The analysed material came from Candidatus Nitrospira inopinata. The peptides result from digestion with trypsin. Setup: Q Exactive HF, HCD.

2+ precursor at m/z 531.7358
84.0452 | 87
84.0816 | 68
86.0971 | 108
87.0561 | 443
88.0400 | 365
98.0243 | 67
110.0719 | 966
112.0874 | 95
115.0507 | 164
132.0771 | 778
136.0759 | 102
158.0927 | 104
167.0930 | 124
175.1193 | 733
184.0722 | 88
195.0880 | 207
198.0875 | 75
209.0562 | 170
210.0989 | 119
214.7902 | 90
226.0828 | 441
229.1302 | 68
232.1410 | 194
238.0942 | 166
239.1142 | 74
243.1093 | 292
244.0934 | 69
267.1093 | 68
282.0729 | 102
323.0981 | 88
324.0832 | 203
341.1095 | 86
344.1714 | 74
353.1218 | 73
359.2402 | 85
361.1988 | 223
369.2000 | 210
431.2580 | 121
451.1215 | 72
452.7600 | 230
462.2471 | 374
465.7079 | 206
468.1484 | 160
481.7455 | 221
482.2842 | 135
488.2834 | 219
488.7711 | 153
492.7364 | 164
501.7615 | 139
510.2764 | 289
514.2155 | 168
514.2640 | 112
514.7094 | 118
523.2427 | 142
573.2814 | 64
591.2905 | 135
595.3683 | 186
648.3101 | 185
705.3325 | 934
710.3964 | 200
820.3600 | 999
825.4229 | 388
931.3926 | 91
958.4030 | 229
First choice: NQDGGETWR
Assignment confidence: firm, 99%
Other possibilities: -
Modifications: none
Chemical formula: C43H63N15O17
Monoisotopic mass: 1061.4526 Da
Error: +4.1 ppm
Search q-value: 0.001
Protein: Putative Peptidase M (NITINOP_1162, A0A0S4KS37)
Residues: 520-528
Species: Candidatus Nitrospira
Neutral mass: 1061.457 Da
Order taken from the database: N1-Q2
Fragment assignments:
y7	820.3600
y6	705.3325
y1	175.1193
a1	87.0561
b2-NH3	226.0828
y3	462.2471
imm D	88.0400
b2	243.1093
y2	361.1988
y8-H2O++	465.7079
y5	648.3101
y4	591.2905
y1-NH3	158.0927
imm R-NH3	112.0874
y8-NH3	931.3926
imm E-H2O	84.0452
b3-NH3	341.1095
y2-NH3	344.1714
int GGE	244.0934
y4-H2O	573.2814